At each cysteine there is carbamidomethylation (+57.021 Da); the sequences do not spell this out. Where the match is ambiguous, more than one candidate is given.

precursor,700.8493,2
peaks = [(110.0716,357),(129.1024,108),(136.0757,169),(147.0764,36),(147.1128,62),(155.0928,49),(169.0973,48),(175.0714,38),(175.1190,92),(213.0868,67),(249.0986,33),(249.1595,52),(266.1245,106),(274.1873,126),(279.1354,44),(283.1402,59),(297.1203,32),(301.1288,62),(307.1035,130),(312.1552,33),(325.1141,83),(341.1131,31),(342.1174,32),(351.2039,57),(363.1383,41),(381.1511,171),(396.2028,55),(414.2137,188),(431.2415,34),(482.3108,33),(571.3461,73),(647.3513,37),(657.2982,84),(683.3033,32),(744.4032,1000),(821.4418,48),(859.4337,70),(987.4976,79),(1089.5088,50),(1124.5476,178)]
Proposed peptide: LYHQDPPFEVR - 0.99
PTMs: none
Precursor mass error: -3.1 ppm
Intensity explained: 71%
Cleavages seen: 7 of 10
Source protein: Pyruvate dehydrogenase E1 component subunit alpha, testis-specific form, mitochondrial (Pdha2, P35487)
Residues: 369-379
Taxon: Mus musculus
Residues whose order the peaks leave open: L1-Y2, P7-E9
Identified fragments:
  744.4032 y6
  110.0716 immonium H
  414.2137 b3
  1124.5476 y9
  381.1511 internal-HQD
  136.0757 immonium Y
  274.1873 y2
  266.1245 internal-HQ
  175.1190 y1
  657.2982 b5
  987.4976 y8
  859.4337 y7
  213.0868 internal-DP
  301.1288 internal-YH
  396.2028 b3-H2O
  249.1595 a2
  647.3513 y5

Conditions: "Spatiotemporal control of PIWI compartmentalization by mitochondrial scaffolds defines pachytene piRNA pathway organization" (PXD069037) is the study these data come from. This one is from Mus musculus. Recorded for this sample: material: testis; genotype: wild type; time: adult; extract: immunoprecipitate. The digest was prepared with trypsin. Spectra were acquired on Q Exactive. Charge deconvolution was applied to those fragments whose charge was readable.